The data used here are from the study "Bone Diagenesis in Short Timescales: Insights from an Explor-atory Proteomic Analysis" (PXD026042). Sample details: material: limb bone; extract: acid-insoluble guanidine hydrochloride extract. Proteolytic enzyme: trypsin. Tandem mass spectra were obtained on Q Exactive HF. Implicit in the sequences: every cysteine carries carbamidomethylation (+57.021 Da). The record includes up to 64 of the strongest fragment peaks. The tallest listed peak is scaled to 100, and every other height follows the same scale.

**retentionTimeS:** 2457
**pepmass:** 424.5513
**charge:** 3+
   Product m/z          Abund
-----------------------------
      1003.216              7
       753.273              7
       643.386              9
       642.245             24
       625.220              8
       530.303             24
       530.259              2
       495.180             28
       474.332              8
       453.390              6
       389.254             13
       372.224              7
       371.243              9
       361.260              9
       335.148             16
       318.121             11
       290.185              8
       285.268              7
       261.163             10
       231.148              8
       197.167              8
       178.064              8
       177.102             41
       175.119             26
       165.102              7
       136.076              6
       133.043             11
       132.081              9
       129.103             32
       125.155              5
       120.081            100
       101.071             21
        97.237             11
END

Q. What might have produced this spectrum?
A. KLFIQFCCR
Confidence: almost certain, 99%
Also possible: none

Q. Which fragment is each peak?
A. 175.12 y1, 335.15 y2, 495.18 y3, 642.25 y4, 389.25 b3, 318.12 y2-NH3, 625.22 y4-NH3, 753.27 y5-NH3, 371.24 b3-H2O, 372.22 b3-NH3, 361.26 a3, 101.07 immonium Q, 120.08 immonium F, 133.04 immonium C(cam)

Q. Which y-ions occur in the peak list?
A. y1, y2, y3 and y4.

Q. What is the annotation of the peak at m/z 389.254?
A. The ion observed at m/z 389.254 is b3. It represents the first 3 residues (KLF), charge 1+.